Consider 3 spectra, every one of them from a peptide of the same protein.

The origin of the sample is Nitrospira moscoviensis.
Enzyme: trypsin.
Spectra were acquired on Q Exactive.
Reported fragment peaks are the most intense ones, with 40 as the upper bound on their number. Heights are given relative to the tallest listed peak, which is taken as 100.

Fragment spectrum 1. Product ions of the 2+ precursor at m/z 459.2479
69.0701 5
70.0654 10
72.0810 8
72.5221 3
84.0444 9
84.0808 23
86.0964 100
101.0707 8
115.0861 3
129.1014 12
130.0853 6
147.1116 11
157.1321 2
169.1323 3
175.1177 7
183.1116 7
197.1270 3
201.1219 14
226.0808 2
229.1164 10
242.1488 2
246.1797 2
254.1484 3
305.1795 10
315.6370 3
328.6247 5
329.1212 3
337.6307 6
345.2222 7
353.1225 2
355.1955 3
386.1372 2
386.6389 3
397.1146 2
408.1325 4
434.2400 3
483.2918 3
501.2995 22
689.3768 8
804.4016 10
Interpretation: IDSTPVGTK (0.99)
Fragment annotation:
147.1116	y1 +K
305.1795	y3 +GT
501.2995	y5 +PV
689.3768	y7 +ST
804.4016	y8 +D
229.1164	b2 +ID
129.1014	y1-H2O
130.0853	y1-NH3
483.2918	y5-H2O
242.1488	y5-H2O^2+
201.1219	a2
169.1323	int(PV-CO)
197.1270	int(PV)
254.1484	int(PVG)
355.1955	int(TPVG)
70.0654	immonium P
72.0810	immonium V
84.0808	immonium K-NH3
86.0964	immonium L/I

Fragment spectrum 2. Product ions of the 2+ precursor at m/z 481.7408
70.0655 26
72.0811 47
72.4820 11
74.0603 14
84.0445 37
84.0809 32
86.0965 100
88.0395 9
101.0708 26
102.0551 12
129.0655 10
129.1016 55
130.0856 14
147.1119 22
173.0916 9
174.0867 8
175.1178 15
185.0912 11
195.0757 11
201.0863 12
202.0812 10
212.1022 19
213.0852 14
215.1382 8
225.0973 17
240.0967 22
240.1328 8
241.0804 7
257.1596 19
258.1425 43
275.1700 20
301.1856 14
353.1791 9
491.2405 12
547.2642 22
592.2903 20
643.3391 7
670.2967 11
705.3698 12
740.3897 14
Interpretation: QELTTDQK (0.99)
Fragment annotation:
147.1119	y1 +K
275.1700	y2 +Q
491.2405	y4 +TD
592.2903	y5 +T
705.3698	y6 +L
129.1016	y1-H2O
130.0856	y1-NH3
257.1596	y2-H2O
258.1425	y2-NH3
240.0967	b2-H2O
241.0804	b2-NH3
353.1791	b3-H2O
670.2967	b6-H2O
101.0708	a1
215.1382	int(LT)
74.0603	immonium T
84.0445	immonium E-H2O
84.0809	immonium K-NH3
86.0965	immonium L/I
88.0395	immonium D
102.0551	immonium E

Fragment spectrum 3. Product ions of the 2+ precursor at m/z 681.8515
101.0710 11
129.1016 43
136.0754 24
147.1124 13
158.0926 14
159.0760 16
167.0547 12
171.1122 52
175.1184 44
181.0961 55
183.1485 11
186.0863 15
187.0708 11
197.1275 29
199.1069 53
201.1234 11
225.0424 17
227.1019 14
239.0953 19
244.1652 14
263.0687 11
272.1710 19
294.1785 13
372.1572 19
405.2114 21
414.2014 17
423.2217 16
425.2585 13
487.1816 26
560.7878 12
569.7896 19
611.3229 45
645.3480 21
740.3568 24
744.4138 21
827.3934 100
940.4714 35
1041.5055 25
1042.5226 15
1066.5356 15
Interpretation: (-17.03)-QLPTLSEGEHLR (0.99)
Fragment annotation:
175.1184	y1 +R
425.2585	y3 +HL
611.3229	y5 +GE
740.3568	y6 +E
827.3934	y7 +S
414.2014	y7^2+
940.4714	y8 +L
1041.5055	y9 +T
569.7896	y10^2+ +P
423.2217	b4
158.0926	y1-NH3
560.7878	y10-H2O^2+
405.2114	b4-H2O
197.1275	a2
294.1785	a3
159.0760	int(EG-CO)
171.1122	int(PT-CO)
181.0961	int(PT-H2O)
187.0708	int(EG)
199.1069	int(PT)
201.1234	int(LS)
101.0710	immonium Q

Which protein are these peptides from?
DNA topoisomerase 1 (topA, A0A0K2G8P4).

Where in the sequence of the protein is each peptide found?
IDSTPVGTK (400-408), QLPTLSEGEHLR (455-466), QELTTDQK (659-666).

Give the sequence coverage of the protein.
Sequence coverage is 4% (29 of 780 residues).